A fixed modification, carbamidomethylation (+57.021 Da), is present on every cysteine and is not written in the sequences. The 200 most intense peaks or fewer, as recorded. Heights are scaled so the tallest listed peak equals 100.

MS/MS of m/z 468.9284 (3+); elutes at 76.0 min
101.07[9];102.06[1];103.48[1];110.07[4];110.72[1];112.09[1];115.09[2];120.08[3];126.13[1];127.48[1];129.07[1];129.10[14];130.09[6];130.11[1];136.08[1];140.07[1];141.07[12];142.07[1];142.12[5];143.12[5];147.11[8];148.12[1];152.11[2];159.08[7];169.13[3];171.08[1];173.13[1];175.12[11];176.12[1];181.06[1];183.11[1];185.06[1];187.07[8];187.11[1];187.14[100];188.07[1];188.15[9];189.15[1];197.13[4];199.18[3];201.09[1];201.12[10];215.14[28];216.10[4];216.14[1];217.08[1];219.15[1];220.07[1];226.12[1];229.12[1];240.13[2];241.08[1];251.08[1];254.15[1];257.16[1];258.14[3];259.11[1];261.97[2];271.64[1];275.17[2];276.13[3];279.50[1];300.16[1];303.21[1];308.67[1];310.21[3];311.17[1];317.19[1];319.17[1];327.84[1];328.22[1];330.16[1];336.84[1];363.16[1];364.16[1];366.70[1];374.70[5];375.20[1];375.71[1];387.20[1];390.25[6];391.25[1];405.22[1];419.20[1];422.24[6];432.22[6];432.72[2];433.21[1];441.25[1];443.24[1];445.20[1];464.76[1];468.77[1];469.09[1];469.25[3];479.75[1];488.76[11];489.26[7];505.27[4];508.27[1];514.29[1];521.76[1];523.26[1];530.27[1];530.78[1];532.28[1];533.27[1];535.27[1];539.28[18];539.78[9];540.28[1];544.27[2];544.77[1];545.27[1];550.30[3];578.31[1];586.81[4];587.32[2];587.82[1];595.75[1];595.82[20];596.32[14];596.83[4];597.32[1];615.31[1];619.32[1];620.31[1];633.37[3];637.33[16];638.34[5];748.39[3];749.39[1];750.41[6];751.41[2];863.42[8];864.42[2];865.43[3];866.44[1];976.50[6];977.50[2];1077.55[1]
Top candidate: TLLTLDDKDSKR, 99%
Modified residues: none; Calculated mass: 1403.7620 Da; Error: +1.0 ppm; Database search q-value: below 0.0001; Residues whose order the peaks leave open: T1-L2
Assignments: 112.09 -> imm(R-NH3), 175.12 -> y1, 176.12 -> y1 iso1, 187.14 -> a2, 188.15 -> a2 iso1, 189.15 -> a2 iso2, 197.13 -> b2-H2O, 201.12 -> int LD-CO, 215.14 -> b2, 216.14 -> b2 iso1, 229.12 -> int LD, 303.21 -> y2, 308.67 -> y5-NH3^2, 310.21 -> b3-H2O, 317.19 -> y5^2, 330.16 -> int TLD, 374.70 -> y6^2, 375.20 -> y6^2 iso1, 375.71 -> y6^2 iso2, 390.25 -> y3, 391.25 -> y3 iso1, 432.22 -> y7^2, 432.72 -> y7^2 iso1, 433.21 -> y7^2 iso2, 479.75 -> y8-H2O^2, 488.76 -> y8^2, 489.26 -> y8^2 iso1, 505.27 -> y4, 508.27 -> b9^2, 530.27 -> y9-H2O^2, 530.78 -> y9-H2O^2 iso1, 539.28 -> y9^2, 539.78 -> y9^2 iso1, 540.28 -> y9^2 iso2, 586.81 -> y10-H2O^2, 587.32 -> y10-H2O^2 iso1, 587.82 -> y10-H2O^2 iso2, 595.82 -> y10^2, 596.32 -> y10^2 iso1, 596.83 -> y10^2 iso2, 597.32 -> y10^2 iso3, 633.37 -> y5, 748.39 -> y6, 749.39 -> y6 iso1, 863.42 -> y7, 864.42 -> y7 iso1, 976.50 -> y8, 977.50 -> y8 iso1, 1077.55 -> y9

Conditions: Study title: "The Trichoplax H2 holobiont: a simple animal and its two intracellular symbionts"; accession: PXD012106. The sample under study is from Trichoplax sp. H2. The sample: material: whole animals. The protease here was trypsin. Spectra were acquired by HCD fragmentation; the instrument was Q Exactive.